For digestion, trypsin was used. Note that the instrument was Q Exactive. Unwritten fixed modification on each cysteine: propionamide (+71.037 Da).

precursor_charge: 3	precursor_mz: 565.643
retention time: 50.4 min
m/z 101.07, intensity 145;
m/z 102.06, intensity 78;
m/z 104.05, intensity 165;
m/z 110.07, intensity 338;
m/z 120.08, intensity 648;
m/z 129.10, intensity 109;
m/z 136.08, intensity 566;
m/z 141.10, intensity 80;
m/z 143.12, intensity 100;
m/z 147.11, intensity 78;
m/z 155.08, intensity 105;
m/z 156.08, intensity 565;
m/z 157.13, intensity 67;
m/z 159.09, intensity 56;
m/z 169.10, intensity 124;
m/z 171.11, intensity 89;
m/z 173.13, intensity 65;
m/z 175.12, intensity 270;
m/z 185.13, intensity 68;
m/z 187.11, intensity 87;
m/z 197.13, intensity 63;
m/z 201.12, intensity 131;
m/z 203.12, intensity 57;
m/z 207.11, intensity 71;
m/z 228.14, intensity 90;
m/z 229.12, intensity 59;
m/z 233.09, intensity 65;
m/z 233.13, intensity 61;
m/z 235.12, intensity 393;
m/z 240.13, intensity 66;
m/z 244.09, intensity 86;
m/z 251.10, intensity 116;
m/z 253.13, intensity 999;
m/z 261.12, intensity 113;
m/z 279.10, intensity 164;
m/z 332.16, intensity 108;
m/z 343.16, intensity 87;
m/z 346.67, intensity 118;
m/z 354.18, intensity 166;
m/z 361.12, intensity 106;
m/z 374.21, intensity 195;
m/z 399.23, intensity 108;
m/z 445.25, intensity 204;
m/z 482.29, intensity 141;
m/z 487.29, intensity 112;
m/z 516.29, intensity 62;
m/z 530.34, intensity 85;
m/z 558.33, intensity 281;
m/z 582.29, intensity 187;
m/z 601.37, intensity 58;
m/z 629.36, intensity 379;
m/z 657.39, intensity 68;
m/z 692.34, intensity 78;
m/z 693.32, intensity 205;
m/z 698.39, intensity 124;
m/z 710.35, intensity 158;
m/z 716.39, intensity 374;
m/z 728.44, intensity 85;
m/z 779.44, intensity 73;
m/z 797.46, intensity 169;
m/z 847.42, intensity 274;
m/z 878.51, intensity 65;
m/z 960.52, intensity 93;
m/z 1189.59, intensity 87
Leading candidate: APYLIAVSAVQDITPH
Confidence: confident, 99%
Close rivals: -
PTMs: none; Intensity explained: 64%; Cleavages seen: 11 of 15; Residues whose order the peaks leave open: A1-P2, S8-V10, D12-I13
Assigned peaks:
156.08 y1+
253.13 y2+
354.18 y3+
582.29 y5+
710.35 y6+
169.10 b2+
332.16 b3+
445.25 b4+
558.33 b5+
629.36 b6+
728.44 b7+
235.12 y2-H2O+
692.34 y6-H2O+
693.32 y6-NH3+
346.67 y6-H2O++
797.46 b8-H2O+
141.10 a2+
530.34 a5+
143.12 internal AV-CO
157.13 internal IA-CO
171.11 internal AV
185.13 internal IA
187.11 internal VS
201.12 internal DI-CO
228.14 internal VQ
229.12 internal DI
233.13 internal PY-CO
244.09 internal QD
261.12 internal PY
343.16 internal VQD
374.21 internal PYL
487.29 internal PYLI
101.07 immonium Q
110.07 immonium H
136.08 immonium Y